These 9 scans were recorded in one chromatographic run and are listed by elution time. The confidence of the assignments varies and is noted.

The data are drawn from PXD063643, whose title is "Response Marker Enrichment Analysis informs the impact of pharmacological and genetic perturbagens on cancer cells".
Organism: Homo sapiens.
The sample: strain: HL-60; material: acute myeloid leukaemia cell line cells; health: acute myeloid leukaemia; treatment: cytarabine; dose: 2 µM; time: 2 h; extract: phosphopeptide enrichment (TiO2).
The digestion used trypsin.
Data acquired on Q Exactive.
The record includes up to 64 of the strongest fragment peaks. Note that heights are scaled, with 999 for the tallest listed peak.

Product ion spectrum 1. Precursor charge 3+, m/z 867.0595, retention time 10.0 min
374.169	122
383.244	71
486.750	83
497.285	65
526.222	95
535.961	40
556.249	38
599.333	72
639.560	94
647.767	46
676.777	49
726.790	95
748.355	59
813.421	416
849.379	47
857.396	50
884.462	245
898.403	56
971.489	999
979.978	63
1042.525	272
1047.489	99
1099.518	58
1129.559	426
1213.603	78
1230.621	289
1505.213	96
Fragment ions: 383.24 is y3 +HVK, 497.29 is y4 +N, 813.42 is y7 +SQT, 884.46 is y8 +A, 971.49 is y9 +S, 1042.53 is y10 +A, 1129.56 is y11 +S, 1230.62 is y12 +T, 374.17 is b4, 1213.60 is y12-NH3, 676.78 is b13-NH3 2+, 726.79 is b14-H2O 2+
Peptide matches:
1. ASNTST[Phospho]PTKGNTETSASASQTNHVK (possible, 45%)
2. ASNTSTPT[Phospho]KGNTETSASASQTNHVK (unlikely, 15%)
3. ASNTS[Phospho]TPTKGNTETSASASQTNHVK (unlikely, 15%)
4. ASNTSTPTKGNT[Phospho]ETSASASQTNHVK (unlikely, 10%)
Protein's organism: Homo sapiens

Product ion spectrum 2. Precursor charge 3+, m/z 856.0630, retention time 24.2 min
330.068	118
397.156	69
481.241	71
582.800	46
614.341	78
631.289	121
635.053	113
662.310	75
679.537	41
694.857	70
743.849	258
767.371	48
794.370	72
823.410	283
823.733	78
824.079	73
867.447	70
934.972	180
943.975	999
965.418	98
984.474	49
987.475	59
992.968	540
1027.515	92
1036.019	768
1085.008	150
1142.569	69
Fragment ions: 614.34 is y5, 965.42 is y8 +PSS[Phospho], 631.29 is y11 2+ +PAQ, 743.85 is y14 2+ +PGA, 794.37 is y15 2+ +T, 992.97 is y20 2+, 1085.01 is y22 2+ +PS, 867.45 is y8-H3PO4, 694.86 is y14-H3PO4 2+, 943.98 is y20-H3PO4 2+, 1036.02 is y22-H3PO4 2+, 823.41 is precursor-H3PO4 3+, 481.24 is int(PAQPS)
Peptide matches:
1. GGAPDPSPGATATPGAPAQPSS[Phospho]PDARR (likely, 75%)
2. GGAPDPSPGATATPGAPAQPS[Phospho]SPDARR (unlikely, 15%)
Protein's organism: Homo sapiens

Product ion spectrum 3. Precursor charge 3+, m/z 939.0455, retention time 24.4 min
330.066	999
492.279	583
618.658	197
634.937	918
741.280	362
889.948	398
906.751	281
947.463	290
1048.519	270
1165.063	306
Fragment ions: 492.28 is y4, 947.46 is y9, 1048.52 is y10 +T
Peptide matches:
1. S[Phospho]ETSTSDNTETYQENTSSSGHPTFK (unlikely, 10%)
2. SETS[Phospho]TSDNTETYQENTSSSGHPTFK (unlikely, 10%)
3. SETSTS[Phospho]DNTETYQENTSSSGHPTFK (unlikely, 10%)
4. SETST[Phospho]SDNTETYQENTSSSGHPTFK (unlikely, 5%)

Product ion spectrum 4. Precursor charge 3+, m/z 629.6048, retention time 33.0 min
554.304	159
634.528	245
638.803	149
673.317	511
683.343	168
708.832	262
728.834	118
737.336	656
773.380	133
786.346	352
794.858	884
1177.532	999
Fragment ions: 554.30 is y4, 683.34 is y5 +E, 1177.53 is y9, 638.80 is y10 2+ +V, 673.32 is y11-H3PO4 2+, 708.83 is y12-H3PO4 2+, 737.34 is y13-H3PO4 2+, 794.86 is y14-H3PO4 2+
Peptide matches:
1. SLDGAS[Phospho]VNENHEIYMK (confident, 99%)
Modifications: phosphorylation on S6
Chemical formula: C76H120N21O31PS

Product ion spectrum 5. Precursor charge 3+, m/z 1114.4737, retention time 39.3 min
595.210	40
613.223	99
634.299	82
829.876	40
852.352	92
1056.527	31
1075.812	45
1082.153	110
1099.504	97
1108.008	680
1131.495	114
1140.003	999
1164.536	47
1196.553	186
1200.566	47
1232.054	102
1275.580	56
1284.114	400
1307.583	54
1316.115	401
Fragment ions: 829.88 is y13 2+, 1140.00 is y19 2+, 1196.55 is y20 2+ +I, 1232.05 is y21 2+ +A, 1316.12 is y23 2+ +PA, 1108.01 is y19-CH4SO 2+, 1131.50 is y19-NH3 2+, 1284.11 is y23-CH4SO 2+, 1307.58 is y23-NH3 2+, 613.22 is b6-H3PO4, 852.35 is b9-H3PO4
Peptide matches:
1. [Acetyl]-SQGDS[Phospho]NPAAIPHAAEDIQGDDRWM[Oxidation]SQHNR (unlikely, 30%)
2. [Acetyl]-S[Phospho]QGDSNPAAIPHAAEDIQGDDRWM[Oxidation]SQHNR (unlikely, 30%)

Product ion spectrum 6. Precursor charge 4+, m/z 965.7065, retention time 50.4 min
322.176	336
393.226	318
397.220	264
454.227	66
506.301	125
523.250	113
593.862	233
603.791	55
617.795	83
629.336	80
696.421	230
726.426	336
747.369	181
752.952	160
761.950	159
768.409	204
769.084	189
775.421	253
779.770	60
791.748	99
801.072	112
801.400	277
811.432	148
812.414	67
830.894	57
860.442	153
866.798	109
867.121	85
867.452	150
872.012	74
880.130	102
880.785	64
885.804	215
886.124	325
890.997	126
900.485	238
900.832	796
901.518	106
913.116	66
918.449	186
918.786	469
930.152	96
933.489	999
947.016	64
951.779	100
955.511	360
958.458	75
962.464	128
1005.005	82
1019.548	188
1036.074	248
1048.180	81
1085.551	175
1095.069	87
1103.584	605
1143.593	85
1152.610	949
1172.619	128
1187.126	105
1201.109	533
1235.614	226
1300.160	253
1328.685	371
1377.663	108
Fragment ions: 696.42 is y6, 593.86 is y10 2+, 775.42 is y13 2+ +PVS[Phospho], 1201.11 is y21 2+, 801.07 is y21 3+, 322.18 is b3 +[Gln->pyro-Glu]-QLP, 506.30 is b5 +AL, 726.43 is y13-H3PO4 2+, 761.95 is y14-H3PO4 2+, 891.00 is y16-H3PO4 2+, 955.51 is y17-H3PO4 2+, 1019.55 is y18-H3PO4 2+, 1103.58 is y20-H3PO4 2+, 1235.61 is y22-H3PO4 2+, 747.37 is b8-H2O, 860.44 is b9-H2O, 454.23 is int(PALDG), 523.25 is int(PPAQE), 801.40 is y21 3+ 13C
Peptide matches:
1. [Gln->pyro-Glu]-QLPALDGSLMGPES[Phospho]PPAQEEEAPVS[Phospho]PHKKPAPQKR (likely, 75%)
2. [Gln->pyro-Glu]-QLPALDGS[Phospho]LMGPESPPAQEEEAPVS[Phospho]PHKKPAPQKR (unlikely, 15%)
Protein's organism: Homo sapiens

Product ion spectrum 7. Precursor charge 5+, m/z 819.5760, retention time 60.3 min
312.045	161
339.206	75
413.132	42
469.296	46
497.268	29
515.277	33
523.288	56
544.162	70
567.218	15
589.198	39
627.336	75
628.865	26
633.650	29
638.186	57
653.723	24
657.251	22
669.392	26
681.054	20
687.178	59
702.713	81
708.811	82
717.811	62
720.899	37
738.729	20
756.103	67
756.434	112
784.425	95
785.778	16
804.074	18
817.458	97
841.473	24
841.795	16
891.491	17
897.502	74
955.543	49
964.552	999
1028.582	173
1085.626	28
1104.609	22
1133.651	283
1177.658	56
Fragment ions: 669.39 is b6, 784.43 is b7 +D, 897.50 is b8 +L, 720.90 is b13 2+, 523.29 is b5-H2O
Peptide matches:
1. QADIIKDLAKTNELDFWY[Phospho]PGAT[Phospho]HHVAANM[Oxidation]MVDFR (unlikely, 20%)
2. QADIIKDLAKTNELDFWY[Phospho]PGAT[Phospho]HHVAANMM[Oxidation]VDFR (unlikely, 20%)
3. QADIIKDLAKT[Phospho]NELDFWYPGAT[Phospho]HHVAANM[Oxidation]MVDFR (unlikely, 10%)
4. QADIIKDLAKT[Phospho]NELDFWY[Phospho]PGATHHVAANM[Oxidation]MVDFR (unlikely, 10%)

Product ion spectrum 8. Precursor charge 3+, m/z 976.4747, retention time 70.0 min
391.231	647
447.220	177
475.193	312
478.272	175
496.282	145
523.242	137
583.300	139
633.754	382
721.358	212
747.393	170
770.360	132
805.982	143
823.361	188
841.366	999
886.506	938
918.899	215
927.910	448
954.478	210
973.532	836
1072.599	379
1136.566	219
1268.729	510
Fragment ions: 391.23 is y3 +PFK, 886.51 is y8, 973.53 is y9 +S, 1072.60 is y10 +V, 1268.73 is y12 +PV, 478.27 is y9-H2O 2+, 721.36 is b8-H3PO4, 475.19 is int(PS[Phospho]PI)
Peptide matches:
1. DSAAPS[Phospho]PIPGADNLSADPVVSPPTSIPFK (possible, 40%)
2. DSAAPSPIPGADNLS[Phospho]ADPVVSPPTSIPFK (unlikely, 10%)
3. DS[Phospho]AAPSPIPGADNLSADPVVSPPTSIPFK (unlikely, 10%)

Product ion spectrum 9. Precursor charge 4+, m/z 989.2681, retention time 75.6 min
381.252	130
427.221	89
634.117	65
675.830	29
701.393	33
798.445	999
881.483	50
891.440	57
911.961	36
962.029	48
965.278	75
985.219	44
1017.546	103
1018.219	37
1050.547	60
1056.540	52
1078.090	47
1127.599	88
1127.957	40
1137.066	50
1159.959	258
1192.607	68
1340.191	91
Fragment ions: 701.39 is y7, 798.45 is y8 +P, 675.83 is y12 2+, 911.96 is y33 4+, 381.25 is b4, 881.48 is y9-H3PO4, 427.22 is int(PITD)
Peptide matches:
1. VPLAPITDPQQLQLS[Phospho]PLKGLSLVDKENT[Phospho]PPALSGTR (unlikely, 35%)
2. VPLAPITDPQQLQLSPLKGLS[Phospho]LVDKENT[Phospho]PPALSGTR (unlikely, 5%)
3. VPLAPIT[Phospho]DPQQLQLSPLKGLSLVDKENT[Phospho]PPALSGTR (unlikely, 5%)
4. VPLAPITDPQQLQLS[Phospho]PLKGLS[Phospho]LVDKENTPPALSGTR (unlikely, 5%)